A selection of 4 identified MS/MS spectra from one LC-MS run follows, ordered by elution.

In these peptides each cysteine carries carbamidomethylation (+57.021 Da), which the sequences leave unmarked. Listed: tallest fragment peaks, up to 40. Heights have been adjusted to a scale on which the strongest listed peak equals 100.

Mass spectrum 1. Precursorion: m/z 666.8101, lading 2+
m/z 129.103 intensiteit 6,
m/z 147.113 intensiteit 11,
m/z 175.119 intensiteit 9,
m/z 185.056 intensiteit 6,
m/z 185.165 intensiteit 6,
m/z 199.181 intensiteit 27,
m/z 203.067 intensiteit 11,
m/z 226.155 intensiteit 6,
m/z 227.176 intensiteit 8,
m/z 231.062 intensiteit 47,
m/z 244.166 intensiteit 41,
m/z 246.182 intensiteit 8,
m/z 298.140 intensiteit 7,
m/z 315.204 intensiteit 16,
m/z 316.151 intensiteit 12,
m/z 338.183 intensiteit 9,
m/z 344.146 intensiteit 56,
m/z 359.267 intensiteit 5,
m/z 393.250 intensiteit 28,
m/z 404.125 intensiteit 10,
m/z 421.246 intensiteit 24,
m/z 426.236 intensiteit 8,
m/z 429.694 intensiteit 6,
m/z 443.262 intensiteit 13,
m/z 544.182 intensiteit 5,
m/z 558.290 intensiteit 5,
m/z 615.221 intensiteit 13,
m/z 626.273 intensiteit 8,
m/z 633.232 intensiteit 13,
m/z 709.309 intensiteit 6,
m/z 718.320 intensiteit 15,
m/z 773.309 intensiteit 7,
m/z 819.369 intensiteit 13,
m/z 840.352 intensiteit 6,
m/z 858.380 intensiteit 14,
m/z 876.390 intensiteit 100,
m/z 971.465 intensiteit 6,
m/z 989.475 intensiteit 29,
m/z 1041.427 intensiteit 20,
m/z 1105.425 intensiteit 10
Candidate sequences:
1) DDLLGTCDQAPK: 99%
Chemical formula: C54H89N15O22S | Intensity explained: 71% | From protein: Perforin-1 (PRF1, P14222) | Neutral mass: 1331.606 Da | Order taken from the database: none
Identified fragments:
m/z 129.103 intensiteit 6 (y1-H2O),
m/z 147.113 intensiteit 11 (y1),
m/z 175.119 intensiteit 9 (n/a),
m/z 185.056 intensiteit 6 (n/a),
m/z 185.165 intensiteit 6 (n/a),
m/z 199.181 intensiteit 27 (int LL-CO),
m/z 203.067 intensiteit 11 (a2),
m/z 226.155 intensiteit 6 (y2-H2O),
m/z 227.176 intensiteit 8 (int LL),
m/z 231.062 intensiteit 47 (b2),
m/z 244.166 intensiteit 41 (y2),
m/z 246.182 intensiteit 8 (n/a),
m/z 298.140 intensiteit 7 (n/a),
m/z 315.204 intensiteit 16 (y3),
m/z 316.151 intensiteit 12 (a3),
m/z 338.183 intensiteit 9 (n/a),
m/z 344.146 intensiteit 56 (b3),
m/z 359.267 intensiteit 5 (n/a),
m/z 393.250 intensiteit 28 (n/a),
m/z 404.125 intensiteit 10 (int CDQ),
m/z 421.246 intensiteit 24 (n/a),
m/z 426.236 intensiteit 8 (y4-NH3),
m/z 429.694 intensiteit 6 (y8-H2O++),
m/z 443.262 intensiteit 13 (y4),
m/z 544.182 intensiteit 5 (n/a),
m/z 558.290 intensiteit 5 (y5),
m/z 615.221 intensiteit 13 (n/a),
m/z 626.273 intensiteit 8 (n/a),
m/z 633.232 intensiteit 13 (n/a),
m/z 709.309 intensiteit 6 (n/a),
m/z 718.320 intensiteit 15 (y6),
m/z 773.309 intensiteit 7 (n/a),
m/z 819.369 intensiteit 13 (y7),
m/z 840.352 intensiteit 6 (n/a),
m/z 858.380 intensiteit 14 (y8-H2O),
m/z 876.390 intensiteit 100 (y8),
m/z 971.465 intensiteit 6 (y9-H2O),
m/z 989.475 intensiteit 29 (y9),
m/z 1041.427 intensiteit 20 (n/a),
m/z 1105.425 intensiteit 10 (n/a)

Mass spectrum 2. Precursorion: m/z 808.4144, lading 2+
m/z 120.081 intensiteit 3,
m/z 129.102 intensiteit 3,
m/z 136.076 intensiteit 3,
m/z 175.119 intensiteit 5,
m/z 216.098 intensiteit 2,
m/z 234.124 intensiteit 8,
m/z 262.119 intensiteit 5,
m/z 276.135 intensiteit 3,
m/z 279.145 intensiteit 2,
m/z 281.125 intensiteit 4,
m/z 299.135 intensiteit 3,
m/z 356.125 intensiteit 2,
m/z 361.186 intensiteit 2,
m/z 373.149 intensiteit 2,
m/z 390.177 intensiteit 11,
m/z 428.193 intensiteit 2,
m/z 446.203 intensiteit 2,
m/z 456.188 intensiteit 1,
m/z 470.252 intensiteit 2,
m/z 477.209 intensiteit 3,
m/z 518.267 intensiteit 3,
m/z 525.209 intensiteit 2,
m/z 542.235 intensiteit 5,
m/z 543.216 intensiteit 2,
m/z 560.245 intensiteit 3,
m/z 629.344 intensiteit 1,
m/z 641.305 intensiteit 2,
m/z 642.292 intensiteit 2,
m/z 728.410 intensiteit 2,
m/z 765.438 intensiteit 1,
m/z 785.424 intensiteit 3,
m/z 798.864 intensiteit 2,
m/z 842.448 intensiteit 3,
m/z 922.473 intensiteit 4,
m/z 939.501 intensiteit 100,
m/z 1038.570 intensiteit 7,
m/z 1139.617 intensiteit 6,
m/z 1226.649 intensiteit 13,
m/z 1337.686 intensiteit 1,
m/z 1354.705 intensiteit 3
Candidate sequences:
1) NFQSTVPGGPIGGQTR: 99%
Chemical formula: C69H110N22O23 | Intensity explained: 83% | From protein: Surfeit locus protein 1 (SURF1, Q15526) | Neutral mass: 1614.814 Da | Order taken from the database: N1-F2, P10-I11, G12-T15
Identified fragments:
m/z 120.081 intensiteit 3 (immonium F),
m/z 129.102 intensiteit 3 (n/a),
m/z 136.076 intensiteit 3 (n/a),
m/z 175.119 intensiteit 5 (y1),
m/z 216.098 intensiteit 2 (int QS),
m/z 234.124 intensiteit 8 (a2),
m/z 262.119 intensiteit 5 (b2),
m/z 276.135 intensiteit 3 (int FQ),
m/z 279.145 intensiteit 2 (n/a),
m/z 281.125 intensiteit 4 (n/a),
m/z 299.135 intensiteit 3 (n/a),
m/z 356.125 intensiteit 2 (n/a),
m/z 361.186 intensiteit 2 (n/a),
m/z 373.149 intensiteit 2 (b3-NH3),
m/z 390.177 intensiteit 11 (b3),
m/z 428.193 intensiteit 2 (n/a),
m/z 446.203 intensiteit 2 (n/a),
m/z 456.188 intensiteit 1 (n/a),
m/z 470.252 intensiteit 2 (y10++),
m/z 477.209 intensiteit 3 (b4),
m/z 518.267 intensiteit 3 (y5),
m/z 525.209 intensiteit 2 (n/a),
m/z 542.235 intensiteit 5 (n/a),
m/z 543.216 intensiteit 2 (n/a),
m/z 560.245 intensiteit 3 (b5-H2O),
m/z 629.344 intensiteit 1 (n/a),
m/z 641.305 intensiteit 2 (n/a),
m/z 642.292 intensiteit 2 (n/a),
m/z 728.410 intensiteit 2 (y7),
m/z 765.438 intensiteit 1 (n/a),
m/z 785.424 intensiteit 3 (y8),
m/z 798.864 intensiteit 2 (n/a),
m/z 842.448 intensiteit 3 (y9),
m/z 922.473 intensiteit 4 (y10-NH3),
m/z 939.501 intensiteit 100 (y10),
m/z 1038.570 intensiteit 7 (y11),
m/z 1139.617 intensiteit 6 (y12),
m/z 1226.649 intensiteit 13 (y13),
m/z 1337.686 intensiteit 1 (y14-NH3),
m/z 1354.705 intensiteit 3 (y14)

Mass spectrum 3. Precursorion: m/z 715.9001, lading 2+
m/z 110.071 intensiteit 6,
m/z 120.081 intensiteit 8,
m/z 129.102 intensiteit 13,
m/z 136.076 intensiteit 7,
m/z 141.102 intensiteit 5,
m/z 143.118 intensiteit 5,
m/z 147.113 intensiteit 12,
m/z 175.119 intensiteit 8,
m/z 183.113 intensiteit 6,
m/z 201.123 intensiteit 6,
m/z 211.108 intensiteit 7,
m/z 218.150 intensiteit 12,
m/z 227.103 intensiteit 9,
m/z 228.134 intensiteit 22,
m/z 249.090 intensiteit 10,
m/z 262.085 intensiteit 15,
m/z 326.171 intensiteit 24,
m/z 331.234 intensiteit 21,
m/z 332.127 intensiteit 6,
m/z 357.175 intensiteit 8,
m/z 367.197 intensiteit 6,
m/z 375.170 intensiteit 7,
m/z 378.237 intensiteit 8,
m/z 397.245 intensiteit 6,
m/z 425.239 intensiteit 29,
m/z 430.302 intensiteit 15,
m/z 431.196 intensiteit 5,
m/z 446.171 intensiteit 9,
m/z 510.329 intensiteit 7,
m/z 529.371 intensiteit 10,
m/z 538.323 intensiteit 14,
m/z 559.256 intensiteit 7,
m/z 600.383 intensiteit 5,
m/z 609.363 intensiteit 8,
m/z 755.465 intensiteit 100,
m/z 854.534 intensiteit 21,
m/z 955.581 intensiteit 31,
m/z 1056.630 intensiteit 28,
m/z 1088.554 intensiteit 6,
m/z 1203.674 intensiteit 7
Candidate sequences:
1) INM(ox)TTVPEVVLAK: 99%
Chemical formula: C63H111N15O20S | Intensity explained: 81% | From protein: S-methyl-5'-thioadenosine phosphorylase (MTAP, Q13126) | Neutral mass: 1429.786 Da | Order taken from the database: I1-N2, P7-E8
Identified fragments:
m/z 110.071 intensiteit 6 (n/a),
m/z 120.081 intensiteit 8 (n/a),
m/z 129.102 intensiteit 13 (y1-H2O),
m/z 136.076 intensiteit 7 (n/a),
m/z 141.102 intensiteit 5 (n/a),
m/z 143.118 intensiteit 5 (n/a),
m/z 147.113 intensiteit 12 (y1),
m/z 175.119 intensiteit 8 (n/a),
m/z 183.113 intensiteit 6 (n/a),
m/z 201.123 intensiteit 6 (y2-NH3),
m/z 211.108 intensiteit 7 (b2-NH3),
m/z 218.150 intensiteit 12 (y2),
m/z 227.103 intensiteit 9 (int PE),
m/z 228.134 intensiteit 22 (b2),
m/z 249.090 intensiteit 10 (int M(ox)T),
m/z 262.085 intensiteit 15 (int NM(ox)),
m/z 326.171 intensiteit 24 (int VPE),
m/z 331.234 intensiteit 21 (y3),
m/z 332.127 intensiteit 6 (n/a),
m/z 357.175 intensiteit 8 (n/a),
m/z 367.197 intensiteit 6 (n/a),
m/z 375.170 intensiteit 7 (b3),
m/z 378.237 intensiteit 8 (y7++),
m/z 397.245 intensiteit 6 (n/a),
m/z 425.239 intensiteit 29 (int VPEV),
m/z 430.302 intensiteit 15 (y4),
m/z 431.196 intensiteit 5 (n/a),
m/z 446.171 intensiteit 9 (n/a),
m/z 510.329 intensiteit 7 (n/a),
m/z 529.371 intensiteit 10 (y5),
m/z 538.323 intensiteit 14 (int PEVVL),
m/z 559.256 intensiteit 7 (b5-H2O),
m/z 600.383 intensiteit 5 (n/a),
m/z 609.363 intensiteit 8 (int PEVVLA),
m/z 755.465 intensiteit 100 (y7),
m/z 854.534 intensiteit 21 (y8),
m/z 955.581 intensiteit 31 (y9),
m/z 1056.630 intensiteit 28 (y10),
m/z 1088.554 intensiteit 6 (n/a),
m/z 1203.674 intensiteit 7 (y11)

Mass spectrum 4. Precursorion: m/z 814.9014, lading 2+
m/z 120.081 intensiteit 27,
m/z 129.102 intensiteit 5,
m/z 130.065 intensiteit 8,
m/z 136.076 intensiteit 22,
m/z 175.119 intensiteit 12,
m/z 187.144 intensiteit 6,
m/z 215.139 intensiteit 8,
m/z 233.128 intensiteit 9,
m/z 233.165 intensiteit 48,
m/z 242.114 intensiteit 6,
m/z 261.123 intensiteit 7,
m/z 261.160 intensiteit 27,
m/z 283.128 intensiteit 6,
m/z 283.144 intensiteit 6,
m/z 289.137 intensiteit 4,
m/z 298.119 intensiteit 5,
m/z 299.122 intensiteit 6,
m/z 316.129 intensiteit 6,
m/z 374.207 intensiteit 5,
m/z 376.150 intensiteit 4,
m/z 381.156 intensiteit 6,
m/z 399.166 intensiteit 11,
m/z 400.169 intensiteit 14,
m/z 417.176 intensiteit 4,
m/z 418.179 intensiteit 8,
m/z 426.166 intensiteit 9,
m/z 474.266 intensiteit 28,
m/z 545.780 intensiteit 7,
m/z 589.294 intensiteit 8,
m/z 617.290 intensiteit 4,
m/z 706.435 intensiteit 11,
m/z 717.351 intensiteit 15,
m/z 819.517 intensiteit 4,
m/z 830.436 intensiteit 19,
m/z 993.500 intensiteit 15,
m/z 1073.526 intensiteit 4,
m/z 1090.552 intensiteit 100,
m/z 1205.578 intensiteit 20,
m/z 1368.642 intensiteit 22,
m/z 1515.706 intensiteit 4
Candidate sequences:
1) IFYDPYLQDGIER: 99%
Chemical formula: C76H109N17O23 | Intensity explained: 77% | From protein: C-terminal-binding protein 2 (CTBP2, P56545) | Neutral mass: 1627.788 Da | Order taken from the database: G10-E12
Identified fragments:
m/z 120.081 intensiteit 27 (immonium F),
m/z 129.102 intensiteit 5 (n/a),
m/z 130.065 intensiteit 8 (n/a),
m/z 136.076 intensiteit 22 (immonium Y),
m/z 175.119 intensiteit 12 (y1),
m/z 187.144 intensiteit 6 (n/a),
m/z 215.139 intensiteit 8 (n/a),
m/z 233.128 intensiteit 9 (int PY-CO),
m/z 233.165 intensiteit 48 (a2),
m/z 242.114 intensiteit 6 (n/a),
m/z 261.123 intensiteit 7 (int PY),
m/z 261.160 intensiteit 27 (b2),
m/z 283.128 intensiteit 6 (n/a),
m/z 283.144 intensiteit 6 (n/a),
m/z 289.137 intensiteit 4 (n/a),
m/z 298.119 intensiteit 5 (n/a),
m/z 299.122 intensiteit 6 (n/a),
m/z 316.129 intensiteit 6 (n/a),
m/z 374.207 intensiteit 5 (int PYL),
m/z 376.150 intensiteit 4 (int YDP),
m/z 381.156 intensiteit 6 (n/a),
m/z 399.166 intensiteit 11 (n/a),
m/z 400.169 intensiteit 14 (n/a),
m/z 417.176 intensiteit 4 (n/a),
m/z 418.179 intensiteit 8 (n/a),
m/z 426.166 intensiteit 9 (int FYD),
m/z 474.266 intensiteit 28 (y4),
m/z 545.780 intensiteit 7 (y9++),
m/z 589.294 intensiteit 8 (y5),
m/z 617.290 intensiteit 4 (int PYLQD),
m/z 706.435 intensiteit 11 (n/a),
m/z 717.351 intensiteit 15 (y6),
m/z 819.517 intensiteit 4 (n/a),
m/z 830.436 intensiteit 19 (y7),
m/z 993.500 intensiteit 15 (y8),
m/z 1073.526 intensiteit 4 (y9-NH3),
m/z 1090.552 intensiteit 100 (y9),
m/z 1205.578 intensiteit 20 (y10),
m/z 1368.642 intensiteit 22 (y11),
m/z 1515.706 intensiteit 4 (y12)

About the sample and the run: This sample is of Homo sapiens origin. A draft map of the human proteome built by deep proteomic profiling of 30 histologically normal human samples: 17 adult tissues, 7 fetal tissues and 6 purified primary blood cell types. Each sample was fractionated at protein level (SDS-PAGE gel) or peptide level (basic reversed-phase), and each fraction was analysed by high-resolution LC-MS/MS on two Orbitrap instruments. The experiment used HCD for fragmentation.